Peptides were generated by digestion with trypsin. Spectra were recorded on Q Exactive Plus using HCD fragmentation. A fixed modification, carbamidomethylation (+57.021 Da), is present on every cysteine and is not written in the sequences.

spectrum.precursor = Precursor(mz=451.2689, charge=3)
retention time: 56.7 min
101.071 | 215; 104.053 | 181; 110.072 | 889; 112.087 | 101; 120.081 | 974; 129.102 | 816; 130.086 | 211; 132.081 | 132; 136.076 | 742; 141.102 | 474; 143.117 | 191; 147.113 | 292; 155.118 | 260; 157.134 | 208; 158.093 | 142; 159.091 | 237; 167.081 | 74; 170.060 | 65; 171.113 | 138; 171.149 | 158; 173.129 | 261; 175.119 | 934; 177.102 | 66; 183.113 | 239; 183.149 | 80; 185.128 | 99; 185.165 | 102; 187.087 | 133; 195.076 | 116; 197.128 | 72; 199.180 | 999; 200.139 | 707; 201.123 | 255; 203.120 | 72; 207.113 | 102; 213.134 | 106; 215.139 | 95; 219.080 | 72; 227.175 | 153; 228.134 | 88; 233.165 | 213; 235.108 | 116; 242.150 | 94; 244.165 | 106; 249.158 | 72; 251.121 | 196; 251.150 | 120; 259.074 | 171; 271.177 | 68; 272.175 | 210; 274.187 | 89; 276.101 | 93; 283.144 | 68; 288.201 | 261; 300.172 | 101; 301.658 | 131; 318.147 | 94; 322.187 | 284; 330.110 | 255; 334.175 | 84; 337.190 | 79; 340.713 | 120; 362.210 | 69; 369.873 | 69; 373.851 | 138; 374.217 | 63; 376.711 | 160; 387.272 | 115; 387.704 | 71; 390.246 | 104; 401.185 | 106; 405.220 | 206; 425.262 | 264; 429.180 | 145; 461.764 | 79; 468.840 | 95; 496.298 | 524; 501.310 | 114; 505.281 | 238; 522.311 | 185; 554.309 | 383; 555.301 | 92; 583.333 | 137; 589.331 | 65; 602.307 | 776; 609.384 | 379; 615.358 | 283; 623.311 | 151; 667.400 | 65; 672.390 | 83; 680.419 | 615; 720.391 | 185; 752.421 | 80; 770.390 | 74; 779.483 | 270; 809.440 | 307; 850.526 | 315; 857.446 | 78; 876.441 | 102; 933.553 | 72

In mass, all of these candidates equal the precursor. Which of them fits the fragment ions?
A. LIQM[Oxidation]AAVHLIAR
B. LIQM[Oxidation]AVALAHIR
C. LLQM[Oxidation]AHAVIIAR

B fits best. Totals of matched b and y ions: 7 for A, 12 for B and 6 for C.

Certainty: almost certain
Fragment annotation: Imm-Q (101.07); Imm-M (104.05); Imm-H (110.07); Imm-R-NH3 (112.09); y1-NH3+ (158.09); y1+ (175.12); a2+ (199.18); y3++ (213.13); b2+ (227.18); int AVA (242.15); y2-NH3+ (271.18); y2+ (288.20); int M[Oxidation]AV (318.15); int LAH (322.19); y6++ (340.71); y7++ (390.25); y3+ (425.26); y4+ (496.30); b5-H2O+ (555.30); y5+ (609.38); y6+ (680.42); y7+ (779.48); y8+ (850.53)